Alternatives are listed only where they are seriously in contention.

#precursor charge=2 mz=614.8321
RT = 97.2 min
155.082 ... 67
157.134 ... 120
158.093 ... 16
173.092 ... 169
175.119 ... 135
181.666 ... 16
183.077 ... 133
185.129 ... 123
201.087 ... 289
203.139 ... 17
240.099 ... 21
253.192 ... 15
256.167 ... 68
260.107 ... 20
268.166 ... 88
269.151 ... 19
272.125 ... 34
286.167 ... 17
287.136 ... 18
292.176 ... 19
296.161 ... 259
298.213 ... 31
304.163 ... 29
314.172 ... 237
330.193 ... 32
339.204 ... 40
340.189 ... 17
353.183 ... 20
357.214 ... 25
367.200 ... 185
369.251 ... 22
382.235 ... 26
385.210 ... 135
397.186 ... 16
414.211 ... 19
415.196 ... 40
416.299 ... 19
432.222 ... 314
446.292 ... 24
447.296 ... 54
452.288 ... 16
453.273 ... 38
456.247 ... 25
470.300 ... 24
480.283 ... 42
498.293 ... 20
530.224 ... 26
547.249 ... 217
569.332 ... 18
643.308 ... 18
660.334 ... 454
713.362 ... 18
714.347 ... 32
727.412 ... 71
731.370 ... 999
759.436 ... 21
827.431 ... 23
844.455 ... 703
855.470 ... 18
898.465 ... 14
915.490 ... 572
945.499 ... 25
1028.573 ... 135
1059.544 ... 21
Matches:
1. EALALALDQER	very high, 99%
Theoretical neutral mass: 1227.6459 Da
Error: +3.0 ppm
Share of listed intensity explained: 87%
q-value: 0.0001
Explained peaks: y1 (175.12), y2 (304.16), y3 (432.22), y4 (547.25), y5 (660.33), y6 (731.37), y7 (844.46), y8 (915.49), y9 (1028.57), b2 (201.09), b3 (314.17), b4 (385.21), b5 (498.29), b6 (569.33), y1-NH3 (158.09), y2-NH3 (287.14), y3-H2O (414.21), y3-NH3 (415.20), y4-NH3 (530.22), y5-NH3 (643.31), y6-H2O (713.36), y6-NH3 (714.35), y7-NH3 (827.43), y8-NH3 (898.47), b2-H2O (183.08), b3-H2O (296.16), b4-H2O (367.20), b5-H2O (480.28), a2 (173.09), a4 (357.21), a5 (470.30), int(AL-CO) (157.13), int(AL) (185.13), int(ALA) (256.17), int(LAL) (298.21), int(ALAL) (369.25)

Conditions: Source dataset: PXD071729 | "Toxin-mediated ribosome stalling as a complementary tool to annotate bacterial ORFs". Sample: Mycobacterium tuberculosis H37Rv. Proteins were digested with trypsin. Mass spectrometer used: Orbitrap Eclipse.